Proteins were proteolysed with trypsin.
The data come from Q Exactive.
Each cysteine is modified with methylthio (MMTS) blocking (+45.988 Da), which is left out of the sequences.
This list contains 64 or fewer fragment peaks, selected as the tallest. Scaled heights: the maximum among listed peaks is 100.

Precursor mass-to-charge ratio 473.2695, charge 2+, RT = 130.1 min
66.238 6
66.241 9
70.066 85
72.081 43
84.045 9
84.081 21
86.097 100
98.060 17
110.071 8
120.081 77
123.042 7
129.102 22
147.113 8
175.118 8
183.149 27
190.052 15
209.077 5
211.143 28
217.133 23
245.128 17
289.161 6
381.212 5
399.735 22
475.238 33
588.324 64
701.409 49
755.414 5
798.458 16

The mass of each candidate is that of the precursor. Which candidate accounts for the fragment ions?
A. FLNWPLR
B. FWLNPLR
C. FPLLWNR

Choice C, FPLLWNR.

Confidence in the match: 99%
Fragment annotation:
- 70.066: immonium P
- 86.097: immonium L/I
- 120.081: immonium F
- 175.118: y1+
- 183.149: int PL-CO
- 211.143: int PL
- 217.133: a2+
- 245.128: b2+
- 289.161: y2+
- 399.735: y6++
- 475.238: y3+
- 588.324: y4+
- 701.409: y5+
- 798.458: y6+